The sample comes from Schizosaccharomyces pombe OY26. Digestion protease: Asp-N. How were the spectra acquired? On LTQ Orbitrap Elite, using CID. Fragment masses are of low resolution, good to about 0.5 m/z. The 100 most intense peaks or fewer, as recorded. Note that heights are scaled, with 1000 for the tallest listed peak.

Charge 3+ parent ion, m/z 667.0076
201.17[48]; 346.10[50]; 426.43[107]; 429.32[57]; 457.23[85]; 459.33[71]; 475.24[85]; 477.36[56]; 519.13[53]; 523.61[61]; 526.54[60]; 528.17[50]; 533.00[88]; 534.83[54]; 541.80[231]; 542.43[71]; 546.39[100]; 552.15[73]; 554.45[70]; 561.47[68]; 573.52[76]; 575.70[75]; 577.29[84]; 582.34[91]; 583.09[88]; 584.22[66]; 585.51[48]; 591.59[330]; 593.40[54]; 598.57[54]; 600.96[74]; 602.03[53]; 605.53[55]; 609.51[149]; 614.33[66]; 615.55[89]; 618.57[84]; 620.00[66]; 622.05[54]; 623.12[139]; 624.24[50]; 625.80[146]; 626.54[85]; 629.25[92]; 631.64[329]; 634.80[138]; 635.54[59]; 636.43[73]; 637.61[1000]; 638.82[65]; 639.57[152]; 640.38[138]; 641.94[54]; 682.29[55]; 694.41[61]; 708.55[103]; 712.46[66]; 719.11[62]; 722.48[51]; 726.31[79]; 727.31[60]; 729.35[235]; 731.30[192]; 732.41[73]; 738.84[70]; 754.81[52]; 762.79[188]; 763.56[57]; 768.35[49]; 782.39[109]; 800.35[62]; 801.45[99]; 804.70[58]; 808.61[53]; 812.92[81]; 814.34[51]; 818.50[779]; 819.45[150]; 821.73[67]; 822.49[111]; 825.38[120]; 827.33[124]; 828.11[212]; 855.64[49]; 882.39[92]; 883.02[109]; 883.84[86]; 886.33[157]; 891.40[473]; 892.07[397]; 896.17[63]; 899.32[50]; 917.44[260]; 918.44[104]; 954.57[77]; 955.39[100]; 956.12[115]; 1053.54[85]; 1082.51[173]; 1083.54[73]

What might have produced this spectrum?
DIKPTVQNGEVSANAEQKA [almost certain, 99%]

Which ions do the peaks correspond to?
[(346.10, "y3"), (457.23, "y4-H2O"), (459.33, "y9 2+"), (475.24, "y4"), (477.36, "b9 2+"), (541.80, "b10 2+"), (546.39, "y5"), (582.34, "b11-H2O 2+"), (591.59, "b11 2+"), (609.51, "y12 2+"), (625.80, "b12-H2O 2+"), (634.80, "b12 2+"), (637.61, "b18 3+"), (731.30, "y7"), (732.41, "y7 13C"), (762.79, "b15 2+"), (782.39, "b7"), (800.35, "y8-H2O"), (818.50, "y8"), (819.45, "y8 13C"), (827.33, "b16 2+"), (882.39, "b17-H2O 2+"), (886.33, "y17 2+"), (891.40, "b17 2+"), (917.44, "y9"), (918.44, "y9 13C"), (955.39, "b18 2+"), (1082.51, "b10"), (1083.54, "b10 13C")]

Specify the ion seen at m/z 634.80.
The ion observed at m/z 634.80 is b12 2+. It represents the first 12 residues (DIKPTVQNGEVS), charge 2+.

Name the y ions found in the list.
y3, y4, y5, y7, y8, y9, y12 and y17.